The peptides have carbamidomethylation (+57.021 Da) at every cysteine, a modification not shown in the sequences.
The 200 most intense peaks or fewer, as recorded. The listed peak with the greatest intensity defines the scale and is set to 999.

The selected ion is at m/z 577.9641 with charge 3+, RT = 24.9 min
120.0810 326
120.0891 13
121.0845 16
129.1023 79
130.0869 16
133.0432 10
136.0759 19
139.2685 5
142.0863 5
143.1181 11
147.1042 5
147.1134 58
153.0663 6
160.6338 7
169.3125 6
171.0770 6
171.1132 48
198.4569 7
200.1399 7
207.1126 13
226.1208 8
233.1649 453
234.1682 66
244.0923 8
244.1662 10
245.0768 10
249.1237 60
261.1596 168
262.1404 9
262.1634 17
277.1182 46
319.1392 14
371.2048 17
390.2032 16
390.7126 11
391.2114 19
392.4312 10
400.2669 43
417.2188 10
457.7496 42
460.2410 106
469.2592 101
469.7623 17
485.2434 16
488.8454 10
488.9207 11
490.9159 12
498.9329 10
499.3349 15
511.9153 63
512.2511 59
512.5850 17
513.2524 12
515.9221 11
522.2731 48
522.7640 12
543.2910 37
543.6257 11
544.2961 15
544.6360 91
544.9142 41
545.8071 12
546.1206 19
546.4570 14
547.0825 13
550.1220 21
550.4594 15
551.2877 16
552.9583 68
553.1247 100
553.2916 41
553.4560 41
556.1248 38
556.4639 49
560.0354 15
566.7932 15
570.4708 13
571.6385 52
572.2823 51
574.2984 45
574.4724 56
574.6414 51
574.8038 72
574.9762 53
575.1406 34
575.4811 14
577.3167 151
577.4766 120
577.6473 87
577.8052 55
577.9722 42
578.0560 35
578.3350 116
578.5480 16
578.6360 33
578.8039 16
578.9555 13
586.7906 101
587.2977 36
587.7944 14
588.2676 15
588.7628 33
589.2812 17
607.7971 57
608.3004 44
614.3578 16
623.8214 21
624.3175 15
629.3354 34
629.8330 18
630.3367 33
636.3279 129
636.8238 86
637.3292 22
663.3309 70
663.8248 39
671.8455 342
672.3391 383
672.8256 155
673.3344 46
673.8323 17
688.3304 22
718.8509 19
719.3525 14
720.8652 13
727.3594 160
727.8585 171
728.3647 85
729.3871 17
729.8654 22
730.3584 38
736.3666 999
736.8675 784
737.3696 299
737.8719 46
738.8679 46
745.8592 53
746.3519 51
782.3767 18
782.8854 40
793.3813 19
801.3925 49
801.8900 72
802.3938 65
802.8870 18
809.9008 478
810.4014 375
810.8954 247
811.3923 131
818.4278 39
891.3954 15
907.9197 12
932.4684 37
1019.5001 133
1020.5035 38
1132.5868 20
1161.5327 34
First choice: LFEAVEEGRSSRHSK
Estimated confidence: very high, 99%
Alternatives: none found
Theoretical neutral mass: 1730.8700 Da; Precursor mass error: +0.3 ppm; Share of listed intensity explained: 61%; Protein: U4/U6 small nuclear ribonucleoprotein Prp3 (PRPF3, O43395); Protein positions: 66-80; Precursor neutral mass: 1730.870 Da; Residues whose order the peaks leave open: G8-R12, H13-S14
Identified fragments: 120.0810 -> imm. F; 121.0845 -> imm. F+i; 129.1023 -> y1-H2O; 130.0869 -> y1-NH3; 147.1134 -> y1; 233.1649 -> a2; 234.1682 -> a2+i; 249.1237 -> int(FE-CO); 261.1596 -> b2; 262.1634 -> b2+i; 277.1182 -> int(FE); 371.2048 -> y3; 390.2032 -> b3; 457.7496 -> y8²⁺; 522.2731 -> y9²⁺; 572.2823 -> prec-NH3³⁺; 586.7906 -> y10²⁺; 587.2977 -> y10²⁺+i; 587.7944 -> y10²⁺+2i; 636.3279 -> y11²⁺; 636.8238 -> y11²⁺+i; 637.3292 -> y11²⁺+2i; 663.3309 -> y12-NH3²⁺; 671.8455 -> y12²⁺; 672.3391 -> b12-H2O²⁺; 672.8256 -> b12-NH3²⁺; 727.3594 -> y13-H2O²⁺; 727.8585 -> y13-NH3²⁺; 728.3647 -> y13-NH3²⁺+i; 736.3666 -> y13²⁺; 736.8675 -> y13²⁺+i; 737.3696 -> y13²⁺+2i; 737.8719 -> y13²⁺+3i; 801.3925 -> y14-NH3²⁺; 801.8900 -> y14-NH3²⁺+i; 809.9008 -> y14²⁺; 810.4014 -> y14²⁺+i
Apparently also in the isolation window: IGSTENISNTKEPSEK, charge 3, m/z 578.62; its peaks: 171.1132 -> b2; 460.2410 -> y4; 589.2812 -> y5; 802.3938 -> b8; 818.4278 -> y7; 932.4684 -> y8; 1019.5001 -> y9; 1132.5868 -> y10

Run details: The biological source of the sample is Homo sapiens. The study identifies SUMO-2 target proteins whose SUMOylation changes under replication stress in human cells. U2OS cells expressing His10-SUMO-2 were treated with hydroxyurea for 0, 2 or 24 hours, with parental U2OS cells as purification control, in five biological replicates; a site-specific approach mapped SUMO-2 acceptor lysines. Conditions of this sample: strain: U2OS; treatment: untreated; time: 0 h; extract: His10-SUMO-2 conjugate purification (denaturing). The sample was digested using trypsin. MS2 fragmentation method: HCD.